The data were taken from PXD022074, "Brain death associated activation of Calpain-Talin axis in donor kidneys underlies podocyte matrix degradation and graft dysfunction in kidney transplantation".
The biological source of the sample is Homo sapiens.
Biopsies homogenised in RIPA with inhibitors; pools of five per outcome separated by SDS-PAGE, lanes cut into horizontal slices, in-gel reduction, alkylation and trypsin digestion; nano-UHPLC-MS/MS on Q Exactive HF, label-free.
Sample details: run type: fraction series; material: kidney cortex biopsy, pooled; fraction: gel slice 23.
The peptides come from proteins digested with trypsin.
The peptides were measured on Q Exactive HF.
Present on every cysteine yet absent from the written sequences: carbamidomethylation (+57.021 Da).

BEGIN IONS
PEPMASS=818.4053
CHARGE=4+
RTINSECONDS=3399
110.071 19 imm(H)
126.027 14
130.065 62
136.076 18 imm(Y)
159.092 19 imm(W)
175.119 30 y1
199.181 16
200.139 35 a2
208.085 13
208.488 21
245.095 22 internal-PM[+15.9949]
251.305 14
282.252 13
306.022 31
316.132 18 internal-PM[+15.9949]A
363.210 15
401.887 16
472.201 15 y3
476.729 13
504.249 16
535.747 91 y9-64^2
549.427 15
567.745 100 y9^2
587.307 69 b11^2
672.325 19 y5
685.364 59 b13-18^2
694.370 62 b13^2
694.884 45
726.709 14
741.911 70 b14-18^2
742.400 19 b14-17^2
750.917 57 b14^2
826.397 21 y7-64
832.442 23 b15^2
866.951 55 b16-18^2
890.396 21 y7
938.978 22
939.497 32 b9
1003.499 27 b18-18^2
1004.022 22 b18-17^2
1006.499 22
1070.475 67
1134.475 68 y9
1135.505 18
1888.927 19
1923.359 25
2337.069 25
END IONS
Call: NIGSNRPLSPHITIYSWSLPM[+15.9949]AM[+15.9949]SICHR [0.90]
Molecular formula: C142H224N42O41S3
Precursor mass error: +0.8 ppm
Backbone bonds with an ion: 10 of 27
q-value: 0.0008